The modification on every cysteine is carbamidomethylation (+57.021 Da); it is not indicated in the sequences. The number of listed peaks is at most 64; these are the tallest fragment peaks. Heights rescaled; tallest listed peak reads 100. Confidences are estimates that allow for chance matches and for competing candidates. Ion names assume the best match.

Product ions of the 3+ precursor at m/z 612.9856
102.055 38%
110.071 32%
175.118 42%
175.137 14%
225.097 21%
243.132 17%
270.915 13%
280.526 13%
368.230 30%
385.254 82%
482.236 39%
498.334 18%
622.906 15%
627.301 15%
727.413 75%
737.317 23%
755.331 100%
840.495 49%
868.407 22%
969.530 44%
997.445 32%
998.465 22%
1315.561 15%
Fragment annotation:
  755.331 b8
  385.254 y3
  727.413 y6
  840.495 y7
  969.530 y8
  175.118 y1
  482.236 b5
  102.055 Imm-E
  110.071 Imm-H
  997.445 b10
  368.230 y3-NH3
  737.317 b8-H2O
  868.407 b9
  225.097 b2
  498.334 y4
  243.132 internal EI
Proposed peptides:
#1 HSSAVSGEIEIDNIPLR (99%)
Mods: none
Chemical formula: C78H129N23O28
Theoretical neutral mass: 1835.9377 Da
Mass error: -1.5 ppm
Matched intensity: 86%
Bonds covered: 9 of 16
Protein: Viral coat protein P2 N-terminal domain-containing protein (EAY07_15855, A0AAW4ARE3)
Organism: Vibrio anguillarum
Measured neutral mass: 1835.935 Da

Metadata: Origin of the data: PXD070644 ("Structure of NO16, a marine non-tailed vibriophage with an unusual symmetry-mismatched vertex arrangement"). Species in the dataset: Vibrio anguillarum and Elsinorevirus NO16. Conditions of this sample: strain: NO16; material: purified virions; extract: S-Trap trypsin digestion; genome: MH730557. Proteins were cut into peptides with trypsin. Note that the data were acquired on Orbitrap Exploris 240 with HCD fragmentation.